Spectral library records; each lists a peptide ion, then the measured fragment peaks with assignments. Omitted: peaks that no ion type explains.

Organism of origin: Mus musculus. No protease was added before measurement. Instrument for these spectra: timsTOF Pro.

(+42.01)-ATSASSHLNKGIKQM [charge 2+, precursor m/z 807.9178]
	1614.818|100 = precursor
	1465.768|19 = b14
	1337.705|17 = b13
	1447.745|9 = b14-H2O
	1209.615|6 = b12
	1068.601|6 = y9
	1242.662|5 = y11
	1155.630|5 = y10
	1501.771|5 = y14
	406.203|5 = y3
	797.374|4 = b8
	931.535|4 = y8
	1400.696|4 = y13
	684.295|4 = b7
	1096.539|4 = b11
	704.407|3 = y6
	818.446|3 = y7
	911.406|3 = b9
	548.772|3 = b11^2
	576.314|3 = y5
	1039.517|3 = b10
	666.281|2 = b7-H2O
	1483.786|2 = y14-H2O
	442.188|2 = b5-H2O
	355.157|2 = b4-H2O
	724.878|2 = b14-NH3^2
	460.201|2 = b5
	278.112|2 = y2
	373.167|1 = b4
	883.418|1 = a9
Certainty: high, 99%